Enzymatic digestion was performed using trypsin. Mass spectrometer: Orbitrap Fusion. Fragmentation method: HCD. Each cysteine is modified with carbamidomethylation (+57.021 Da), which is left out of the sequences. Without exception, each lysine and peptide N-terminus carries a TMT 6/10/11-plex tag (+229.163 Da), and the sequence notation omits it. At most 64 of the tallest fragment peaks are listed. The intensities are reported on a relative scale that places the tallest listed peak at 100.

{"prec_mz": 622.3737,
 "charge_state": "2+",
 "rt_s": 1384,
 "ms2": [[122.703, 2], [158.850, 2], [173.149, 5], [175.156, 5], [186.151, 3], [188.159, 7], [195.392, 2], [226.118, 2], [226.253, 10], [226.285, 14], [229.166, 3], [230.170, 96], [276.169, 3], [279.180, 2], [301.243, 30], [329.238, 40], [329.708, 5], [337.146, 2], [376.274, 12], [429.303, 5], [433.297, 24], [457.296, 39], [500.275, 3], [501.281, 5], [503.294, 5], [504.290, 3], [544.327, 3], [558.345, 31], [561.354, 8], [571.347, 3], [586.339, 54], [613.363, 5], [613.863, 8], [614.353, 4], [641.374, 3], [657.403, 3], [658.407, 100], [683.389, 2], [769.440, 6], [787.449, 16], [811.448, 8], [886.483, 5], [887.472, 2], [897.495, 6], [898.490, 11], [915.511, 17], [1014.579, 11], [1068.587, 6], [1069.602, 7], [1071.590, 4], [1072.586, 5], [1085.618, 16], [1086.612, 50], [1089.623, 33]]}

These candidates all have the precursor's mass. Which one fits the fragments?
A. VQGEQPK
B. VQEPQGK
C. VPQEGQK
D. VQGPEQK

B
Tally of matched b and y ions: 5 for A, 12 for B, 5 for C and 5 for D.

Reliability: very high
Matched peaks:
| m/z | ion |
|---|---|
| 658.41 | y4 |
| 230.17 | whole tag |
| 586.34 | b3 |
| 329.24 | b1 |
| 457.30 | b2 |
| 558.35 | a3 |
| 301.24 | a1 |
| 433.30 | y2 |
| 915.51 | y6 |
| 787.45 | y5 |
| 376.27 | y1 |
| 561.35 | y3 |
| 613.86 | precursor-NH3^2 |
| 811.45 | b5 |
| 769.44 | y5-H2O |
| 897.50 | y6-H2O |
| 429.30 | a2 |
| 613.36 | precursor-H2O^2 |
| 329.71 | y4^2 |
| 544.33 | y3-NH3 |
| 641.37 | y4-NH3 |
| 226.12 | int. PQ |
| 683.39 | b4 |